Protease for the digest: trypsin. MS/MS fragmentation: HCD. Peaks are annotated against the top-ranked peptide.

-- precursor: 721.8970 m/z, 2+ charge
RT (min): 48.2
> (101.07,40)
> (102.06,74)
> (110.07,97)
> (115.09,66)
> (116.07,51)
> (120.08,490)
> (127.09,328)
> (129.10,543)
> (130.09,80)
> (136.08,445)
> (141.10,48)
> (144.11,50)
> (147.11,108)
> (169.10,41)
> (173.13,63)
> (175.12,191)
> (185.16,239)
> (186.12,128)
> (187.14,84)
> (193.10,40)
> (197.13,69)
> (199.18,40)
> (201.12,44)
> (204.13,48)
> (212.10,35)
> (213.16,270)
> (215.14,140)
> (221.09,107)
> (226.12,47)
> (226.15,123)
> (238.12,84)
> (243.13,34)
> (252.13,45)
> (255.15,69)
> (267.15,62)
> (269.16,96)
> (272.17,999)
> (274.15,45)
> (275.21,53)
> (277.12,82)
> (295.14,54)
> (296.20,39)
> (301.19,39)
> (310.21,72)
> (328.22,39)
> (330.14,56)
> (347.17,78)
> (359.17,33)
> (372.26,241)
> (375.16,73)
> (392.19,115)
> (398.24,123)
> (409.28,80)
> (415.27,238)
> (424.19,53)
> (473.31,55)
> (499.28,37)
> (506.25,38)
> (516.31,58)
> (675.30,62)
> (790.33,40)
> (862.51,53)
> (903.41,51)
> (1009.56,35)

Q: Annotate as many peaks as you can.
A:
m/z 175.12: y1 +R
m/z 272.17: y2 +P
m/z 675.30: y6
m/z 790.33: y7 +D
m/z 903.41: y8 +L
m/z 213.16: b2 +VL
m/z 255.15: y2-NH3
m/z 409.28: b4-H2O
m/z 185.16: a2
m/z 310.21: int. LLT-H2O
m/z 328.22: int. LLT

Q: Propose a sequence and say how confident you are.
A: VLLTILDSSNDPR
Est. probability: 99%

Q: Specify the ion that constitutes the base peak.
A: At m/z 272.17 the ion is y2, which denotes the last 2 residues (PR), charge 1+.